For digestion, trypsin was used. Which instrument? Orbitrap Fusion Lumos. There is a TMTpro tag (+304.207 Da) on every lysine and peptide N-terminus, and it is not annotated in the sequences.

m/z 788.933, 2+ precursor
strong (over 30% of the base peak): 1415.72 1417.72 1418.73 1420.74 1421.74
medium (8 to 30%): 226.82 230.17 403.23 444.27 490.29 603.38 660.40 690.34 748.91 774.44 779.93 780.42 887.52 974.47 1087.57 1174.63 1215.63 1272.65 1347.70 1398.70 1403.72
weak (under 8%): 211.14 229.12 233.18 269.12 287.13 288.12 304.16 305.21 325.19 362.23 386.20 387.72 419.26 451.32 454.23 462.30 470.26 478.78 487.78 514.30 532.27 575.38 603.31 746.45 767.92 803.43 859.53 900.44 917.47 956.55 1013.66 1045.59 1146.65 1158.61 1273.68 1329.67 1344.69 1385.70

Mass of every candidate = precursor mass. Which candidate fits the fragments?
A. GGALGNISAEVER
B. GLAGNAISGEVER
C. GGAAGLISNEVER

Pick A, GGALGNISAEVER. Matching b and y ions: 19 for A, 9 for B and 11 for C.

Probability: 99%
Fragment annotation: 304.16 = y2 +ER, 403.23 = y3 +V, 532.27 = y4 +E, 603.31 = y5 +A, 690.34 = y6 +S, 803.43 = y7 +I, 917.47 = y8 +N, 1087.57 = y10 +LG, 1158.61 = y11 +A, 1215.63 = y12 +G, 362.23 = b1 +G, 419.26 = b2 +G, 490.29 = b3 +A, 603.38 = b4 +L, 660.40 = b5 +G, 774.44 = b6 +N, 887.52 = b7 +I, 1045.59 = b9 +SA, 1174.63 = b10 +E, 287.13 = y2-17, 386.20 = y3-17, 900.44 = y8-17, 956.55 = b8-18, 462.30 = a3, 575.38 = a4, 746.45 = a6, 859.53 = a7, 1146.65 = a10, 779.93 = precursor-18^2, 780.42 = precursor-17^2, 288.12 = int(SAE), 305.21 = cleaved tag